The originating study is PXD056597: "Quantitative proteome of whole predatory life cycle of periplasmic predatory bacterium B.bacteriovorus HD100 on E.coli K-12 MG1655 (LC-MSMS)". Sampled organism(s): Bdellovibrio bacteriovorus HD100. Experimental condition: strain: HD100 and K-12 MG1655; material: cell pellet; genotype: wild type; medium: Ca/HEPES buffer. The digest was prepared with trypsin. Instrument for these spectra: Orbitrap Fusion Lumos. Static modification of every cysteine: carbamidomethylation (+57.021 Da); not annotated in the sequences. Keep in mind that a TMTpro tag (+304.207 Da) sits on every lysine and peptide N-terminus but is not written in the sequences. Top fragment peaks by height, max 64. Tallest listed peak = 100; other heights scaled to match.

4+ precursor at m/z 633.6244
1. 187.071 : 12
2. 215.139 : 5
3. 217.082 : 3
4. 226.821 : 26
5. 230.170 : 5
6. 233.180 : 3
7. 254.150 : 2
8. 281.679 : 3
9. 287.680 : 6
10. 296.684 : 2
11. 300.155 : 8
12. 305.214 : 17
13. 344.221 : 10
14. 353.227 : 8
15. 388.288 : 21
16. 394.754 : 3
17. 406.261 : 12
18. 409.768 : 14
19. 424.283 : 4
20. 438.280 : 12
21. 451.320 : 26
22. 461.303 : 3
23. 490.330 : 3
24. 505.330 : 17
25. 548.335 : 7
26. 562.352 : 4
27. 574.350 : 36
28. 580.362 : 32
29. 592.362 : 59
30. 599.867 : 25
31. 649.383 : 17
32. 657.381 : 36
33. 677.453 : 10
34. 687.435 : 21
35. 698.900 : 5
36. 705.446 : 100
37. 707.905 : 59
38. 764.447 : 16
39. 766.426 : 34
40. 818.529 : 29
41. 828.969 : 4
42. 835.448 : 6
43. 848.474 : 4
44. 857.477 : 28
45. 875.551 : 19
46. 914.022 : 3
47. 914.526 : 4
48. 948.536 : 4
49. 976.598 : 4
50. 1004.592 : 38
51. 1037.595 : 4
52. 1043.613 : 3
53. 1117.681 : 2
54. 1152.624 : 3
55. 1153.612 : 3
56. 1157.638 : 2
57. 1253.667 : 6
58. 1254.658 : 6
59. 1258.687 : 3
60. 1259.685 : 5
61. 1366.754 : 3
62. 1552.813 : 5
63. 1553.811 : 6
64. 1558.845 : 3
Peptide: TVSLLGEITDKGEEK (prob. 0.99)
PTMs: only the fixed ones
Chemical formula: C93[13C]21H194N20[15N]6O36
Calculated mass: 2530.4676 Da
Backbone bonds with an ion: 13 of 14
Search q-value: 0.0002
Species: Bdellovibrio bacteriovorus
Neutral mass: 2530.468 Da
Marked peaks:
int GE 187.071
int IT 215.139
int TD 217.082
y2-H2O^2+ 281.679
int LGE 300.155
intact tag 305.214
b1 406.261
y1 451.320
int KG 490.330
b2 505.330
int DK 548.335
y2-H2O 562.352
b3-H2O 574.350
y2 580.362
b3 592.362
y5^2+ 599.867
int TDK 649.383
y6^2+ 657.381
a4 677.453
b4-H2O 687.435
y7-H2O^2+ 698.900
b4 705.446
y7^2+ 707.905
y8^2+ 764.447
y4 766.426
b5 818.529
y9^2+ 828.969
y10-H2O^2+ 848.474
y10^2+ 857.477
b6 875.551
y11^2+ 914.022
y11^2+ isotope 914.526
a7 976.598
b7 1004.592
b8 1117.681